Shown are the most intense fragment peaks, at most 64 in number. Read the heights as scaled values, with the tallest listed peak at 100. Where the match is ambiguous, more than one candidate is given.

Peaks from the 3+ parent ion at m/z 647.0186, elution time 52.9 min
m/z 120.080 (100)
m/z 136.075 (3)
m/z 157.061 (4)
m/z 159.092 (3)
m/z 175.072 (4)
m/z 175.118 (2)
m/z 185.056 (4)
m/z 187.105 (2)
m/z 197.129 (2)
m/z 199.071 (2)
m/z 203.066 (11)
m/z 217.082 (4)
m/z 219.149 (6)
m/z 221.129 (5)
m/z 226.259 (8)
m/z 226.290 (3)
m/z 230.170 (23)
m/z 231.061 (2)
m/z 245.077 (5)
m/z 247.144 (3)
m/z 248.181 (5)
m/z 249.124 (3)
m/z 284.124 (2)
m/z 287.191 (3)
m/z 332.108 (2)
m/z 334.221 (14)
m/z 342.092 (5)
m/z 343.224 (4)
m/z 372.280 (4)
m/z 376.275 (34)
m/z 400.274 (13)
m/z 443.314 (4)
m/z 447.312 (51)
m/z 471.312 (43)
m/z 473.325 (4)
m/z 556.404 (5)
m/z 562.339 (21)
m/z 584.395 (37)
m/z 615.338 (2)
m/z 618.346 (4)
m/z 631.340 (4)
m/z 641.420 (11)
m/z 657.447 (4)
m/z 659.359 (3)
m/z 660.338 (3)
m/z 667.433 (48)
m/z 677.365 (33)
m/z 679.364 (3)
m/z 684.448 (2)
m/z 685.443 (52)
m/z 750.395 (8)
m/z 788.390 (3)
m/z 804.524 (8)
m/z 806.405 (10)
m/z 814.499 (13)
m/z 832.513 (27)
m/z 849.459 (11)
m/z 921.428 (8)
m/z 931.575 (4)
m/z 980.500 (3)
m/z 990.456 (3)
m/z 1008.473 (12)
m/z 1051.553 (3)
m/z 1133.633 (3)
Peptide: [+229.1629]-GLAITFVSDEN[+0.9840]DAK[+229.1629]
Confidence: near certain
Mods: a TMT 6/10/11-plex tag on the N-terminus, deamidation on N11 and a TMT 6/10/11-plex tag on K14
Precursor error: -0.6 ppm
Intensity explained: 84%
Bonds covered: 13 of 13
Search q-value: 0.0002
Neutral mass: 1938.034 Da
Stretches of unproven order: none
Identified fragments: 376.275 [y1], 447.312 [y2], 562.339 [y3], 677.365 [y4], 806.405 [y5], 921.428 [y6], 1008.473 [y7], 287.191 [b1], 400.274 [b2], 471.312 [b3], 584.395 [b4], 685.443 [b5], 832.513 [b6], 931.575 [b7], 1133.633 [b9], 659.359 [y4-H2O], 660.338 [y4-NH3], 788.390 [y5-H2O], 990.456 [y7-H2O], 667.433 [b5-H2O], 814.499 [b6-H2O], 372.280 [a2], 443.314 [a3], 556.404 [a4], 657.447 [a5], 175.072 [internal SD-CO], 185.056 [internal SD-H2O], 187.105 [internal VS], 203.066 [internal SD], 217.082 [internal DE-CO], 219.149 [internal FV-CO], 221.129 [internal TF-CO], 231.061 [internal N[+0.9840]D], 245.077 [internal DE], 247.144 [internal FV], 249.124 [internal TF], 332.108 [internal SDE], 120.080 [imm F], 230.170 [intact tag]

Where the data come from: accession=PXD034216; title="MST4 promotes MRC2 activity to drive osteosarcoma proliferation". Sample origin: Homo sapiens. The study examines how the kinase MST4 drives osteosarcoma cell proliferation. SaOS-2 osteosarcoma cells overexpressing MST4 were compared with empty-vector control cells (three dish replicates each) by TMT-labelled quantitative proteomics, with follow-up PRM validation and siRNA knockdown of candidate proteins. Recorded for this sample: strain: SaOS-2; material: osteosarcoma cells; tmt mix: MST4 overexpression and empty vector control, three replicates each. Enzyme used for proteolysis: trypsin. Setup: Orbitrap Fusion, HCD.